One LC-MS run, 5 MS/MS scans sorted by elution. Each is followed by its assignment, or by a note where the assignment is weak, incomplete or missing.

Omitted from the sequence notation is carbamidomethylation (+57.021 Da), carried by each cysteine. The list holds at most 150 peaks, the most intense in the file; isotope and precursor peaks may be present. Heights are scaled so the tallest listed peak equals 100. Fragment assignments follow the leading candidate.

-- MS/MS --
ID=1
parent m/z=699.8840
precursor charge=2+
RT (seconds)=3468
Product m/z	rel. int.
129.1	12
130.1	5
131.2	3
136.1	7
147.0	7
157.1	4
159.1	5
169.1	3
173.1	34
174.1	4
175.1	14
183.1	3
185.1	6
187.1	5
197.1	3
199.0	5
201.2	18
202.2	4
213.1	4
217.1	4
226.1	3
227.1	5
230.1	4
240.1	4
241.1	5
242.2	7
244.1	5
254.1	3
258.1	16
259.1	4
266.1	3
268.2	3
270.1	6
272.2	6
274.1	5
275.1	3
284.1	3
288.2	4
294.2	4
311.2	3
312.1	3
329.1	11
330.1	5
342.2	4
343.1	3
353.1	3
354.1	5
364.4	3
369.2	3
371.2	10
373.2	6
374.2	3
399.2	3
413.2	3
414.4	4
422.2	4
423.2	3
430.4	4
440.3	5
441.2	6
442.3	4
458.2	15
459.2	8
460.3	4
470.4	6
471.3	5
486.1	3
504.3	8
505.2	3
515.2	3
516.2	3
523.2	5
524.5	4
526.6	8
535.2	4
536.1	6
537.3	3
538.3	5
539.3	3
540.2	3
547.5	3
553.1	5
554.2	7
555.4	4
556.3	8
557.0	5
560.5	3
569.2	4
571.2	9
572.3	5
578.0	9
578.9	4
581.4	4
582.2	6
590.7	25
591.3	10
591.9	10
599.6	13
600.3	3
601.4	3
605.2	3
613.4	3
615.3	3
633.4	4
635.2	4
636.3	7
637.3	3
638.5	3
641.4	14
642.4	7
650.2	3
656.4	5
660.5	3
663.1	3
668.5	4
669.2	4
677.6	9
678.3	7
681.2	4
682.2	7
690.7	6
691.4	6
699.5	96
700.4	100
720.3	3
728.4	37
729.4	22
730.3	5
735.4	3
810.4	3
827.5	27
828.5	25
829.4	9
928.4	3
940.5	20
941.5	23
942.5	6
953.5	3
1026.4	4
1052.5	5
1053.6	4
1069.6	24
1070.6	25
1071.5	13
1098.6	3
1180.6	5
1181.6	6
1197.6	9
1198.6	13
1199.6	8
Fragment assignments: 175.1 -> y1 +R, 274.1 -> y2 +V, 373.2 -> y3 +V, 504.3 -> y4 +M, 641.4 -> y5 +H, 728.4 -> y6 +S, 827.5 -> y7 +V, 940.5 -> y8 +L, 1069.6 -> y9 +E, 1197.6 -> y10 +Q, 599.6 -> y10 2+, 201.2 -> b2 +SL, 329.1 -> b3 +Q, 458.2 -> b4 +E, 571.2 -> b5 +L, 157.1 -> y1-H2O, 810.4 -> y7-NH3, 1052.5 -> y9-NH3, 1180.6 -> y10-NH3, 183.1 -> b2-H2O, 311.2 -> b3-H2O, 312.1 -> b3-NH3, 440.3 -> b4-H2O, 441.2 -> b4-NH3, 173.1 -> a2, 505.2 -> y4 M+1, 729.4 -> y6 M+1, 1053.6 -> y9-NH3 M+1
Call: SLQELVSHMVVR at M+1
Match probability: 0.99
Runners-up: none
Intensity explained: 27% | Observed mass: 1397.753 Da (M+1 peak)

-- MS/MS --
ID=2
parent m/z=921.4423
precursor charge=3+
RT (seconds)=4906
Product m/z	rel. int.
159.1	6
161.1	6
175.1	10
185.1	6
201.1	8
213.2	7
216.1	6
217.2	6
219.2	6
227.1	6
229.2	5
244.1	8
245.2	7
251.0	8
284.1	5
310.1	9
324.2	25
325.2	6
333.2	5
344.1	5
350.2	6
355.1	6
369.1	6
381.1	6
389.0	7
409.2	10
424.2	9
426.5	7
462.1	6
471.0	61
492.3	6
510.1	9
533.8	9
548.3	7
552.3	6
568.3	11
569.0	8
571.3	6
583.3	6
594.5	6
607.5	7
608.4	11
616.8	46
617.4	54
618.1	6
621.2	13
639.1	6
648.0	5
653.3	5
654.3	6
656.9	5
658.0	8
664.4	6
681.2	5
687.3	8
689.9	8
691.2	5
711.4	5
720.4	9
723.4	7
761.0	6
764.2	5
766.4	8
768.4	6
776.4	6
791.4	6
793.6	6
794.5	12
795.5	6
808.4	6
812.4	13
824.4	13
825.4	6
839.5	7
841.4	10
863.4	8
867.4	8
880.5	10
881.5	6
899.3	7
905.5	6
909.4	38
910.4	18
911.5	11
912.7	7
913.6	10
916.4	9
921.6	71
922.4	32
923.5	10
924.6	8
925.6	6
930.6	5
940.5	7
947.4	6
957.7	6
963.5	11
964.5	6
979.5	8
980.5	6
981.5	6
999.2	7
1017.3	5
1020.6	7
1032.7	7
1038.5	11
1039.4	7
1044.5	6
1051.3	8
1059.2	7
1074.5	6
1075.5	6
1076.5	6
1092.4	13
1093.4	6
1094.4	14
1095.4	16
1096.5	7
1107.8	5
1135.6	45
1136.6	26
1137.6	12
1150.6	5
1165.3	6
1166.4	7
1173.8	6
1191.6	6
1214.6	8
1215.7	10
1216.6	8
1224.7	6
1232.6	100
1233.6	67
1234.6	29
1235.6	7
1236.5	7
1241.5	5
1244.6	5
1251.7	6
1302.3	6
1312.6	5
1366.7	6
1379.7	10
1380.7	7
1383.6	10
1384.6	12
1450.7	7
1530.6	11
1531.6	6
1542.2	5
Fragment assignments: -
Call: no confident match
Observed mass: 2761.305 Da

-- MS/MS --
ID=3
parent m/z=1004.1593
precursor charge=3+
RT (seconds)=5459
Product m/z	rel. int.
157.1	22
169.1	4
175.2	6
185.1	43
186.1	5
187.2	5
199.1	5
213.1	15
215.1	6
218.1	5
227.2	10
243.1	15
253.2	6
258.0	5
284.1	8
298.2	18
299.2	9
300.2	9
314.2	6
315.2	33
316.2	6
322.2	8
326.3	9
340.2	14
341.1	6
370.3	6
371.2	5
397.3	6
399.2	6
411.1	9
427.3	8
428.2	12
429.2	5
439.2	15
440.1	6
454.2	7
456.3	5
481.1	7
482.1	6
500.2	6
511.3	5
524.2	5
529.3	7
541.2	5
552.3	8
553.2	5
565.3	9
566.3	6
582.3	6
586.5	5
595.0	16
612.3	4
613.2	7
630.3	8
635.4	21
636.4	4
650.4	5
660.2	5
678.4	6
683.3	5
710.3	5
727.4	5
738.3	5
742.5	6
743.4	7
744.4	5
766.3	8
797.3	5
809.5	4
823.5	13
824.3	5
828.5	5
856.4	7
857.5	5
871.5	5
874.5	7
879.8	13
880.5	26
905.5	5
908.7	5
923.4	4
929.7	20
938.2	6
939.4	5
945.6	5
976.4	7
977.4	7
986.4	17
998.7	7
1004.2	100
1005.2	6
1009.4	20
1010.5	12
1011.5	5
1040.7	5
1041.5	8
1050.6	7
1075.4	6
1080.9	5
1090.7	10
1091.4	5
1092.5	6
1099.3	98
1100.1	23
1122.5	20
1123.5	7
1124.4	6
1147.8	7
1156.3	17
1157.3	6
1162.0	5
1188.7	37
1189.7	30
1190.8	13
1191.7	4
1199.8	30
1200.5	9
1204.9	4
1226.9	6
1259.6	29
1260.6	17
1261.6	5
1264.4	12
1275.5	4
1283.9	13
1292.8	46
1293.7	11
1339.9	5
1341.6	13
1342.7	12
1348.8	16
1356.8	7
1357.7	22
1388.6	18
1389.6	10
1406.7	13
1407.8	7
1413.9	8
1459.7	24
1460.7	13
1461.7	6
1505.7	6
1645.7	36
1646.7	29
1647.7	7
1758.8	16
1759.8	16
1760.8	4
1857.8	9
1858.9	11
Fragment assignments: 175.2 -> y1 +R, 322.2 -> y2 +F, 635.4 -> y5 +PSE, 766.3 -> y6 +M, 880.5 -> y7 +N, 1122.5 -> y9 +VE[Methyl], 1259.6 -> y10 +H, 1388.6 -> y11 +E, 1459.7 -> y12 +A, 1645.7 -> y13 +W, 823.5 -> y13 2+, 1758.8 -> y14 +I, 879.8 -> y14 2+, 1857.8 -> y15 +V, 929.7 -> y15 2+, 1050.6 -> y17 2+ +EI, 1099.3 -> y18 2+ +P, 1156.3 -> y19 2+ +N, 1199.8 -> y20 2+ +S, 1264.4 -> y21 2+ +E, 1292.8 -> y22 2+ +G, 1413.9 -> y24 2+ +LE, 185.1 -> b2 +AL, 298.2 -> b3 +L, 427.3 -> b4 +E, 1188.7 -> b21 2+, 797.3 -> b8-NH3, 157.1 -> a2 or y1-H2O, 636.4 -> y5 M+1, 1123.5 -> y9 M+1, 1260.6 -> y10 M+1, 1389.6 -> y11 M+1, 1460.7 -> y12 M+1, 1646.7 -> y13 M+1, 1759.8 -> y14 M+1, 1858.9 -> y15 M+1
Call: ALLEGESNPEIVIWAEHVE[Methyl]NMPSEFR
Match probability: 0.55
Runners-up: none
Observed mass: 3009.456 Da

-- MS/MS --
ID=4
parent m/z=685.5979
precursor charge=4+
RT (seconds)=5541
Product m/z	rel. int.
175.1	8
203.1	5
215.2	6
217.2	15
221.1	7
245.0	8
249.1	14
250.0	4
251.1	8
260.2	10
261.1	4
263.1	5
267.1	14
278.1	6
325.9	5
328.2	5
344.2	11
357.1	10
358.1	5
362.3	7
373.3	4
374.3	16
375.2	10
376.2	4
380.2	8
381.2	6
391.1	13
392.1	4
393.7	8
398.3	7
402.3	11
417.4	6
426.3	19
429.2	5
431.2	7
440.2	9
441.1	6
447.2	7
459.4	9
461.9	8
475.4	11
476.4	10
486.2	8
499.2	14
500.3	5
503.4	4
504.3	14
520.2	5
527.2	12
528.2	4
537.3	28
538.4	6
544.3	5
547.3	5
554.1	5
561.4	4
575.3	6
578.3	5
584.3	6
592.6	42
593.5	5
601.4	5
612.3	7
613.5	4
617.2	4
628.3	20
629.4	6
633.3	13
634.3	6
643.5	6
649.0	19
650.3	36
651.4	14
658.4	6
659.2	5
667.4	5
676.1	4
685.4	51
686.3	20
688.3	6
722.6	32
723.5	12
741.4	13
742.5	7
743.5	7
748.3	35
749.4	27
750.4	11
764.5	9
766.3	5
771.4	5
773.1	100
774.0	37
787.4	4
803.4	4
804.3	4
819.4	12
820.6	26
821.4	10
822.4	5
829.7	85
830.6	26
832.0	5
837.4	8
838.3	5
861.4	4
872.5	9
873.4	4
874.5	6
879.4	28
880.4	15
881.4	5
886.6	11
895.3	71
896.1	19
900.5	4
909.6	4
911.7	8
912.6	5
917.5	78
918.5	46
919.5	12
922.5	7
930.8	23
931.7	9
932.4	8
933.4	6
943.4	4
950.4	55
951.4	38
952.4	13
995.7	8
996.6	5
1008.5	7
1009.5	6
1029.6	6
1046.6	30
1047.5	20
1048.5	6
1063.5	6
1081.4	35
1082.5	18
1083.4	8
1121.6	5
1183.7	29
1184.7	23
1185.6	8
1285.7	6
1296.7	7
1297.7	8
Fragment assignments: -
Call: not identified
Observed mass: 2738.362 Da

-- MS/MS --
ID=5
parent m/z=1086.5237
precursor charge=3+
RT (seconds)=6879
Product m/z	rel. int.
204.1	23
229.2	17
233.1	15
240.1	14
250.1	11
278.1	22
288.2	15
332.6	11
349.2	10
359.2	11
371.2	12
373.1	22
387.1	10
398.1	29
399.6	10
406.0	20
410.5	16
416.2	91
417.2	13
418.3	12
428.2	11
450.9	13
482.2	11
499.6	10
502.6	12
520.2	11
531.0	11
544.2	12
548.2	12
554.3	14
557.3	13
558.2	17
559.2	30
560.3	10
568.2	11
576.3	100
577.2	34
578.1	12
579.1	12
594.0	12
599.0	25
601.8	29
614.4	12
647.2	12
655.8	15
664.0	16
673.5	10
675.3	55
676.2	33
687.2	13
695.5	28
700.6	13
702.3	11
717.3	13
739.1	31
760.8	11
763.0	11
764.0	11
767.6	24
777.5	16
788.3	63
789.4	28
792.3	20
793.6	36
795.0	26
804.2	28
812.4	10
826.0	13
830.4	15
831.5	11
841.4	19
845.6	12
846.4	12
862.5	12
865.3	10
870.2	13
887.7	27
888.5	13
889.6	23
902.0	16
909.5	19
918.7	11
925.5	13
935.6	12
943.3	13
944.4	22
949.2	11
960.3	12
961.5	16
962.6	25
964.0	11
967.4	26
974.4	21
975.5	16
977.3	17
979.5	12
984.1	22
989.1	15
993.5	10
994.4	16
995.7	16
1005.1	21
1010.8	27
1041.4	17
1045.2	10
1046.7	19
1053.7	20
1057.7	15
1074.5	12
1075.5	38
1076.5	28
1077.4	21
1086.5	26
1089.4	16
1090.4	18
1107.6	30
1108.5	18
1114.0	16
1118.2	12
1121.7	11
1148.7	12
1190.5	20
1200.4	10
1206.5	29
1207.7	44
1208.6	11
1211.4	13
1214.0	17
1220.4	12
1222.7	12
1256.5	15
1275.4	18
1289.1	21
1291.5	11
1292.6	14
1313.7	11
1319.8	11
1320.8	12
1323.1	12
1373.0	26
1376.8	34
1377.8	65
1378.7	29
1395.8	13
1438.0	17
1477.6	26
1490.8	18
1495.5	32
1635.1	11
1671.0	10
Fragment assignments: 204.1 -> y2 +GK, 416.2 -> y4 +PD, 576.3 -> y5 +C, 675.3 -> y6 +V, 788.3 -> y7 +L, 974.4 -> y9 +SV, 1075.5 -> y10 +T, 1206.5 -> y11 +M, 1319.8 -> y12 +L, 1376.8 -> y13 +G, 278.1 -> b2 +NY, 792.3 -> b7, 994.4 -> b9 +SD, 1107.6 -> b10 +I, 1220.4 -> b11 +L, 739.1 -> b14 2+ +AQG, 812.4 -> b15 2+ +F, 559.2 -> y5-NH3, 1090.4 -> b10-NH3, 250.1 -> a2, 417.2 -> y4 M+1, 560.3 -> y5-NH3 M+1, 577.2 -> y5 M+1, 789.4 -> y7 M+1, 975.5 -> y9 M+1, 1076.5 -> y10 M+1, 1108.5 -> b10 M+1, 1320.8 -> y12 M+1
Call: NYDGDVQSDILAQGFGSLGLMTSVLVCPDGK at M+1
Match probability: 0.80
Runners-up: none
Observed mass: 3256.549 Da (M+1 peak)

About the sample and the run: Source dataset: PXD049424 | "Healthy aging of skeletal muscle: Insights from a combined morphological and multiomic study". The analysed material came from Homo sapiens. Label-free proteomic profiling of healthy human skeletal muscle biopsies from two groups, to describe molecular differences in muscle under physiological conditions. The proteomes of the two groups were compared as part of a combined morphological, transcriptomic and proteomic study. Recorded for this sample: material: skeletal muscle biopsy; clinical group: healthy (no neuromuscular disorder); extract: whole tissue protein lysate, tryptic digest. The peptides result from digestion with trypsin. Instrument = Orbitrap Fusion Lumos; fragmentation = HCD. Low-resolution MS/MS; allow 0.5 m/z on fragment masses.